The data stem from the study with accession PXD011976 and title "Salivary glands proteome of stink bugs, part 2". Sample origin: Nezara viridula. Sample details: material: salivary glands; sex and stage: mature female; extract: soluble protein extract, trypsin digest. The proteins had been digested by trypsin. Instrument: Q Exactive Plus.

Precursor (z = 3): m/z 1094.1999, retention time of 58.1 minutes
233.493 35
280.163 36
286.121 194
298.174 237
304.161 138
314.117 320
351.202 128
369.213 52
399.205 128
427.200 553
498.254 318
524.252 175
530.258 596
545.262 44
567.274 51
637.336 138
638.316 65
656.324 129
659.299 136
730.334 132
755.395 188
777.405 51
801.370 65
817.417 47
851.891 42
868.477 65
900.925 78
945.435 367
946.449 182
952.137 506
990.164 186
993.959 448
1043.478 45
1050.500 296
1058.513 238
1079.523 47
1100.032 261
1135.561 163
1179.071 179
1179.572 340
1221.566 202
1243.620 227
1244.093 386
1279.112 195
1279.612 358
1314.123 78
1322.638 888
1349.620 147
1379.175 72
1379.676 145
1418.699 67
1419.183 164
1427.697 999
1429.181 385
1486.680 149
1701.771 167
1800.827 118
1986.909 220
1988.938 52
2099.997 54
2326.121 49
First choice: C[+39.9949]GILPISAESAVIGEVSQHQYLGSAAEPEER
Assignment confidence: moderate
Measured neutral mass: 3279.578 Da
Annotated peaks:
m/z 1427.70: y27^2
m/z 1322.64: y25^2
m/z 530.26: y4
m/z 427.20: b4
m/z 993.96: y18^2
m/z 945.44: y9
m/z 1279.61: y24^2 13C
m/z 1179.57: y22^2 13C
m/z 314.12: b3
m/z 498.25: internal PISAE
m/z 1050.50: y19^2
m/z 1100.03: y20^2
m/z 1058.51: y10
m/z 298.17: internal PIS
m/z 1986.91: y18
m/z 1221.57: y11
m/z 1279.11: y24^2
m/z 286.12: a3
m/z 1179.07: y22^2
m/z 524.25: b5
m/z 1701.77: y15
m/z 1419.18: y27-NH3^2
m/z 1135.56: y21^2
m/z 1486.68: y13
m/z 1349.62: y12
m/z 1379.68: y26^2 13C
m/z 304.16: y2
m/z 637.34: b6
m/z 659.30: y5
m/z 730.33: y6
m/z 399.21: a4
m/z 1800.83: y16
m/z 900.93: y16^2
m/z 1314.12: y25-NH3^2
m/z 1379.18: y26^2
m/z 1418.70: y27-H2O^2
m/z 801.37: y7
m/z 2100.00: y19
m/z 369.21: internal PISA
m/z 777.41: b8-H2O
m/z 280.16: internal PIS-H2O